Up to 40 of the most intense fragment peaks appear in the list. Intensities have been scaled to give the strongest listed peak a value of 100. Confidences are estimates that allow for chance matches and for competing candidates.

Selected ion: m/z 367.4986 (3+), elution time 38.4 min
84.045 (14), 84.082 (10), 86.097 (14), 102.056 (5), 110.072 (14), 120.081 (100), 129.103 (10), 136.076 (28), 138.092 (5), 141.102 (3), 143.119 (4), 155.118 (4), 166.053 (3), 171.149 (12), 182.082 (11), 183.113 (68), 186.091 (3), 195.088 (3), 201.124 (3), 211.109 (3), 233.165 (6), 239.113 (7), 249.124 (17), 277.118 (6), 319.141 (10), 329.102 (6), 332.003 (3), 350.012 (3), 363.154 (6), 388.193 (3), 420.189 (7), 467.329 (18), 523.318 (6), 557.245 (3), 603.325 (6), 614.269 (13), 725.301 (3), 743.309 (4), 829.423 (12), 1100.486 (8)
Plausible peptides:
1. [Gln->pyro-Glu]-QVFEGHTHY - 0.99
Calculated monoisotopic mass: 1099.4723 Da; Species: Homo sapiens; Neutral mass: 1099.474 Da; Order not fixed by the main ion series: Q1-V2
Peak labels:
imm. F: 120.081
a2: 183.113
imm. Y: 136.076
internal FE-CO: 249.124
imm. H: 110.072
a1: 84.045
y5: 614.269
y1: 182.082
y2: 319.141
parent: 1100.486
y3: 420.189
internal HT: 239.113
y6-H2O++: 363.154
internal FE: 277.118
imm. E: 102.056
y6: 743.309
internal GH: 195.088
b2: 211.109
y6-H2O: 725.301
y4: 557.245

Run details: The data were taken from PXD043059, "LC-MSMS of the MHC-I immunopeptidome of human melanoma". Source species: Homo sapiens. Conditions of this sample: extract: MHC class I immunoprecipitated peptides. Enzyme field: none; sample not digested. The instrument was orbitrap.